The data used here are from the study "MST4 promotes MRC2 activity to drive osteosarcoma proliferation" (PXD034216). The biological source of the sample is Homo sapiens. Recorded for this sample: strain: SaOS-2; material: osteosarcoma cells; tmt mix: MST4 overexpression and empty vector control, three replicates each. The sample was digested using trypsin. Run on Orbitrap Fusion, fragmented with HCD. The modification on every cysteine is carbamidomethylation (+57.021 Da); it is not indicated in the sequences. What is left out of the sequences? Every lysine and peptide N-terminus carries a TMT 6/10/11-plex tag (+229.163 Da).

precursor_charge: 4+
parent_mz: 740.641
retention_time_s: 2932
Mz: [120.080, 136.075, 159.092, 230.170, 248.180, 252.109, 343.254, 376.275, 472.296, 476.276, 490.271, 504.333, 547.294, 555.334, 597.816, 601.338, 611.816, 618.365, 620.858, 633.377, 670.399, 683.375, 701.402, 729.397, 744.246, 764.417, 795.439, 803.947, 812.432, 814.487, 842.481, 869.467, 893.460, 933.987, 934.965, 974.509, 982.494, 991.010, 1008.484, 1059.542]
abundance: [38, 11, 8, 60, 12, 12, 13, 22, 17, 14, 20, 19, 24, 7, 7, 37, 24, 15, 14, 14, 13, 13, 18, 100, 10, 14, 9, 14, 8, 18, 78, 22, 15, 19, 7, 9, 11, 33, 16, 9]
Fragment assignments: 376.275: y1 +K | 504.333: y2 +Q | 633.377: y3 +E | 764.417: y4 +M | 893.460: y5 +E | 1008.484: y6 +D | 683.375: y7²⁺ +K | 803.947: y9²⁺ +QL | 869.467: y10²⁺ +M | 933.987: y11²⁺ +E | 991.010: y12²⁺ +N | 1059.542: y13²⁺ +H | 343.254: b1 +L | 472.296: b2 +E | 601.338: b3 +E | 729.397: b4 +Q | 842.481: b5 +L | 490.271: b6²⁺ +H | 547.294: b7²⁺ +N | 611.816: b8²⁺ +E | 795.439: y9-NH3²⁺ | 982.494: y12-NH3²⁺ | 701.402: a4 | 814.487: a5 | 252.109: internal HN | 230.170: intact tag
Proposed peptide: LEEQLHNEMQLKDEMEQK, probability 99%
Elemental formula: C118[13C]12H214N29[15N]3O41S2
Share of listed intensity explained: 79%
Backbone bonds with an ion: 16 of 17
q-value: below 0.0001
Organism: Homo sapiens
Measured neutral mass: 2958.535 Da
Stretches of unproven order: Q10-L11